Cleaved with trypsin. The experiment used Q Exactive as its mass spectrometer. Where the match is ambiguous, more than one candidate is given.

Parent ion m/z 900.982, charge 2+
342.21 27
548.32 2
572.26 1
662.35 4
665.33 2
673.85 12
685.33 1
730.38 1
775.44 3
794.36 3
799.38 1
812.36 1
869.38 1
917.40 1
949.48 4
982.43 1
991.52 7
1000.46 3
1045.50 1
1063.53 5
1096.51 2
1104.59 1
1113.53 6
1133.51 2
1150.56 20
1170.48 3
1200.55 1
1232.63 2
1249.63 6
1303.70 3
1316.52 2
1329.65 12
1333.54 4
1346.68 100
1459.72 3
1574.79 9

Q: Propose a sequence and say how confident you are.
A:
  LIDIPVSNC[+71.0371]LNSNISK: 0.90

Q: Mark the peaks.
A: 662.35 [y(6)]; 775.44 [y(7)]; 949.48 [y(8)]; 1063.53 [y(9)]; 1150.56 [y(10)]; 1249.63 [y(11)]; 1346.68 [y(12)]; 673.85 [y(12)^2]; 730.38 [y(13)^2]; 1574.79 [y(14)]; 342.21 [b(3)]; 1045.50 [y(9)-H2O]; 1329.65 [y(12)-NH3]; 665.33 [y(12)-NH3^2]; 572.26 [PVSNC[+71.0371] internal]; 685.33 [PVSNC[+71.0371]L internal]

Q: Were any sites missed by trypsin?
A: Zero missed sites.

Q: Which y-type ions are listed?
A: y6, y7, y8, y9, y10, y11, y12, y13 and y14.

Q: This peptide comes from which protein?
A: Glucose-1-phosphate adenylyltransferase small subunit, chloroplastic (APS1, P55228), residues 123 to 138; the same sequence is also encoded elsewhere (other genes: 2).

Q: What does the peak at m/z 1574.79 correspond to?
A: m/z 1574.79, ion y(14), the last 14 residues (DIPVSNCLNSNISK), charge 1+.